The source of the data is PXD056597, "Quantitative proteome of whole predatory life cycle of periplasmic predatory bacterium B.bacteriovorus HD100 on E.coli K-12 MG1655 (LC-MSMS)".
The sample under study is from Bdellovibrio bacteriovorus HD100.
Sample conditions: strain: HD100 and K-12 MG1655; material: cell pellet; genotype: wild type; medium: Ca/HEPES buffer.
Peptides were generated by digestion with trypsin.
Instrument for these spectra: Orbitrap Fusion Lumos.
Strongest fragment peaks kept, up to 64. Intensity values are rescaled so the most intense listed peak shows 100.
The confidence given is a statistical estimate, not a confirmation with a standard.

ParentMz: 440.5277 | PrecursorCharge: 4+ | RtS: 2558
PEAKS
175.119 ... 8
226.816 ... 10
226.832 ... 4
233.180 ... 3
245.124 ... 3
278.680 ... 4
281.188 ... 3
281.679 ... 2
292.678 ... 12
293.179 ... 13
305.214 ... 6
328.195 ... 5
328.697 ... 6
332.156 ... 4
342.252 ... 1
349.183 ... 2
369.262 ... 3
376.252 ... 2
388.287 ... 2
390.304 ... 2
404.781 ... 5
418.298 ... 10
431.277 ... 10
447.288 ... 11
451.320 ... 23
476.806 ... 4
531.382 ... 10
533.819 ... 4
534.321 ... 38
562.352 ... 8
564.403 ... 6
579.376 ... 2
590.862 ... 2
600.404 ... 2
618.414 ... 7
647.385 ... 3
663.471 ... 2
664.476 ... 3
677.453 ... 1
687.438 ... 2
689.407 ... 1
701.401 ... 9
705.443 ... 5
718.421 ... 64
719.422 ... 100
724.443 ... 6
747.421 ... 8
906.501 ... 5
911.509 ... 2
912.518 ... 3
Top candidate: [TMTpro]-K[TMTpro]ASGDLQK[TMTpro] (0.95)
PTMs: a TMTpro tag on the N-terminus, a TMTpro tag on K1 and a TMTpro tag on K8; Calculated mass: 1758.0821 Da; Matched intensity: 21%; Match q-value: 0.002; Source protein: Uncharacterized protein (Bd2030, Q6MLI0); Organism: Bdellovibrio bacteriovorus; Measured neutral mass: 1758.082 Da; Order not shown by the fragments: S3-G4
Ion assignments: 451.32 [y1] | 579.38 [y2] | 369.26 [b1^2] | 404.78 [b2^2] | 476.81 [b4^2] | 534.32 [b5^2] | 590.86 [b6^2] | 562.35 [y2-NH3] | 281.68 [y2-NH3^2] | 305.21 [intact tag]